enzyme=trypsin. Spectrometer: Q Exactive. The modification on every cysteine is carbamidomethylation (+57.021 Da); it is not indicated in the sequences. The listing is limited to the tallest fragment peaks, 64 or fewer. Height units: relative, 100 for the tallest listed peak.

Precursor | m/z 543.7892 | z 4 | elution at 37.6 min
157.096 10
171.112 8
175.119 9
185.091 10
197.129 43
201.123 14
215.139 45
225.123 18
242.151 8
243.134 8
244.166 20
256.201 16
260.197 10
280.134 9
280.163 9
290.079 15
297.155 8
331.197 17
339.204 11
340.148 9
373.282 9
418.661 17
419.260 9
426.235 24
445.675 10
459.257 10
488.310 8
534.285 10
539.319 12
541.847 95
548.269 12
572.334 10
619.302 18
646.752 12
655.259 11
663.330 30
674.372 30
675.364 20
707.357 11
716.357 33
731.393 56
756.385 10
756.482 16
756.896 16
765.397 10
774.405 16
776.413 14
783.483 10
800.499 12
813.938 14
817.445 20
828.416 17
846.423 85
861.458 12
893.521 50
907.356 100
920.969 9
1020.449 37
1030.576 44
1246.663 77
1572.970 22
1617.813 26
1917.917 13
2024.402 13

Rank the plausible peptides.
SPLQLSSNVSEHHALIQSPK, 0.99

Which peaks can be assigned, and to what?
1246.66: y11, 893.52: y8, 1030.58: y9, 426.24: b4, 244.17: y2, 331.20: y3, 539.32: b5, 339.20: internal PLQ, 157.10: a2, 185.09: b2, 459.26: y4, 280.16: b3-H2O
Likely interfering peptide: EIDGGEDILK [z=2] - 243.13: b2, 260.20: y2, 373.28: y3, 488.31: y4, 674.37: y6, 731.39: y7, 846.42: y8